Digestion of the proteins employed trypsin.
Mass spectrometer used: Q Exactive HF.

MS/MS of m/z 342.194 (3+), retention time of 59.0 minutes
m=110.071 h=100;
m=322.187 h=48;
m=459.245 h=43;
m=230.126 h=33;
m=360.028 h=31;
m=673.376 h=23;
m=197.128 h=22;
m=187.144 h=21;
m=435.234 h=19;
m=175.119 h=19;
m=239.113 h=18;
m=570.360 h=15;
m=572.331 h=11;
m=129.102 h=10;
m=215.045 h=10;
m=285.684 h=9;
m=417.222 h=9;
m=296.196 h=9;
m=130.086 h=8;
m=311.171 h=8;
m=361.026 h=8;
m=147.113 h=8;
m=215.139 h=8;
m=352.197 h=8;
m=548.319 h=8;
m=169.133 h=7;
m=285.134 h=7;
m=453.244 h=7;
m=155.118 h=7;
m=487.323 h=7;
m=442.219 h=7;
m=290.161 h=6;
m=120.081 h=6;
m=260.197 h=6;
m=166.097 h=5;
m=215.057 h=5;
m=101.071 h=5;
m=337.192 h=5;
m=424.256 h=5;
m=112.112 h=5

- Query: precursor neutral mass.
  Evaluating 3 × (m/z − 1.00728) gives 1023.560 Da.

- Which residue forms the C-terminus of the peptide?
  Arginine, i.e. R.

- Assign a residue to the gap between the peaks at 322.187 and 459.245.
  The gap comes to 137.058. The residue that fits is histidine (H), residue mass 137.059.

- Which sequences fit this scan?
    HTLTLHFR	almost certain

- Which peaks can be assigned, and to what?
  - y1, 175.12
- y2, 322.19
- y3, 459.25
- y3^2, 230.13
- y4, 572.33
- y5, 673.38
- y5^2, 337.19
- b2, 239.11
- b3, 352.20
- b4, 453.24
- y3-17, 442.22
- b4-18, 435.23
- b5-18, 548.32
- int. TL-28, 187.14
- int. TL-18, 197.13
- int. TL, 215.14
- int. HF, 285.13
- H immonium, 110.07
- F immonium, 120.08